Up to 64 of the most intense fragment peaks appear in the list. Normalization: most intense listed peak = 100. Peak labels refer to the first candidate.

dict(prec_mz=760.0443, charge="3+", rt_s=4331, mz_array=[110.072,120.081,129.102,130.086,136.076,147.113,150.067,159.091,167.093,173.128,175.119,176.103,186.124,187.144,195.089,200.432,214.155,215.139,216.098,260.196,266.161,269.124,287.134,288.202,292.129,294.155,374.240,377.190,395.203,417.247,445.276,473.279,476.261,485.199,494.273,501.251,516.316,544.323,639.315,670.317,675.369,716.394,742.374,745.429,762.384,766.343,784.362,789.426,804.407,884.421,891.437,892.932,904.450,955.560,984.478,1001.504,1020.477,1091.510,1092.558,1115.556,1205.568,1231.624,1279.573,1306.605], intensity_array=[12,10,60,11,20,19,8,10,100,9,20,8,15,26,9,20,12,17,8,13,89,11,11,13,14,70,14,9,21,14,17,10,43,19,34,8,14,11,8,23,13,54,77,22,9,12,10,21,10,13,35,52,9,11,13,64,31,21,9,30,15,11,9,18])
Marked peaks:
- 147.113: y1
- 260.196: y2
- 374.240: y3
- 445.276: y4
- 516.316: y5
- 789.426: y7
- 904.450: y8
- 1001.504: y9
- 501.251: y9 2+
- 1115.556: y10
- 892.932: y17 2+
- 195.089: b1
- 294.155: b2
- 395.203: b3
- 494.273: b4
- 762.384: b7
- 639.315: b12 2+
- 129.102: y1-H2O
- 130.086: y1-NH3
- 984.478: y9-NH3
- 884.421: y17-NH3 2+
- 377.190: b3-H2O
- 476.261: b4-H2O
- 167.093: a1
- 266.161: a2
- 186.124: int GK
- 216.098: int NT
- 269.124: int PGN
- 485.199: int PGNTD
- 110.072: immonium H
- 159.091: immonium W
Candidate: (+57.02)-HVTVPGNTDGKNPDSWAANLK, low; alternatively H(+57.02)VTVPGNTDGKNPDSWAANLK, very low
Protein: Transferrin-like domain-containing protein (GEV33_008718, A0A8J6LC27)
Residues: 883-903
Species: Tenebrio molitor
Precursor neutral mass: 2277.111 Da

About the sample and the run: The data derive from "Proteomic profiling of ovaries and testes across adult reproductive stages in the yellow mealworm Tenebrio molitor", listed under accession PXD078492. The sample comes from Tenebrio molitor. Gonad proteins digested to peptides; EASY-nLC 1200 with C18 trap and 15 cm analytical column, 120-min gradient, Q Exactive HF, data-dependent acquisition. Sample details: material: ovary; time: 1 days post-eclosion. Protein cleavage by trypsin. Acquired on Q Exactive HF with HCD.